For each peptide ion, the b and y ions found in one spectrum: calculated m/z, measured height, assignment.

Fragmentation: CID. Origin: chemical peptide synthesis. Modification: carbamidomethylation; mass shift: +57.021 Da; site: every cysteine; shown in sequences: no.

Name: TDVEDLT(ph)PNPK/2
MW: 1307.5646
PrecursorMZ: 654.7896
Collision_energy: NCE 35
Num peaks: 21
217.082 11 b2+
244.166 10 y2+
316.150 17 b3+
358.208 3 y3+
375.183 1 y6++
432.697 2 y7++
445.193 20 b4+
455.261 47 y4+
497.218 7 y8++
546.752 60 y9++
560.220 19 b5+
604.266 6 y10++
636.275 100 y5+
673.304 24 b6+
749.359 25 y6+
854.318 4 b7+
864.386 52 y7+
993.429 39 y8+
1065.414 12 b9+
1092.497 21 y9+
1162.466 1 b10+

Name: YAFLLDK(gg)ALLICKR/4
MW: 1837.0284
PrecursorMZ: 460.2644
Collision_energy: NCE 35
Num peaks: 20
235.108 8 b2+
288.668 1 y4++
345.210 2 y5++
372.562 9 y8+++
382.176 3 b3+
401.752 5 y6++
410.904 10 y9+++
437.271 9 y7++
448.599 13 y10+++
486.294 11 y11+++
495.260 2 b4+
535.317 100 y12+++
558.340 3 y8++
558.996 19 y13+++
575.319 5 b9++
576.329 3 y4+
608.344 2 b5+
615.853 8 y9++
672.395 14 y10++
728.937 5 y11++

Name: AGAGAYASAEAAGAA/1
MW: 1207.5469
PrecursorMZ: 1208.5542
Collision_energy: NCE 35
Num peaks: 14
489.230 1 y6+
491.225 1 b6+
562.262 3 b7+
647.299 1 y8+
649.294 2 b8+
718.337 1 y9+
720.331 3 b9+
849.374 14 b10+
881.400 2 y10+
920.411 31 b11+
991.448 48 b12+
1048.469 32 b13+
1119.506 100 b14+
1137.517 3 y14+

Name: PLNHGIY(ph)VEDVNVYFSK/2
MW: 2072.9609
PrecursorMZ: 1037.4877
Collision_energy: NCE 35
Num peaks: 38
325.187 1 b3+
381.213 9 y3+
462.246 5 b4+
519.267 5 b5+
544.277 25 y4+
600.301 3 y10++
609.763 7 b10++
632.352 11 b6+
643.345 7 y5+
659.297 5 b11++
716.319 9 b12++
721.816 1 y11++
757.388 19 y6+
765.853 13 b13++
778.358 1 y12++
806.868 3 y13++
847.385 5 b14++
856.456 27 y7+
875.381 30 b7+
920.919 4 b15++
932.419 22 y15++
964.435 5 b16++
971.483 17 y8+
974.450 13 b8+
988.961 100 y16++
1100.526 10 y9+
1103.492 12 b9+
1199.594 9 y10+
1218.519 26 b10+
1317.588 14 b11+
1431.630 8 b12+
1442.624 20 y11+
1530.699 20 b13+
1555.708 6 y12+
1612.729 22 y13+
1693.762 10 b14+
1749.788 2 y14+
1840.831 5 b15+

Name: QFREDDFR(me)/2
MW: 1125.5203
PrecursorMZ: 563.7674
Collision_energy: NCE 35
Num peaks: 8
189.135 6 y1+
336.203 100 y2+
432.235 1 b3+
451.230 4 y3+
676.305 5 b5+
695.299 1 y5+
791.332 88 b6+
938.400 2 b7+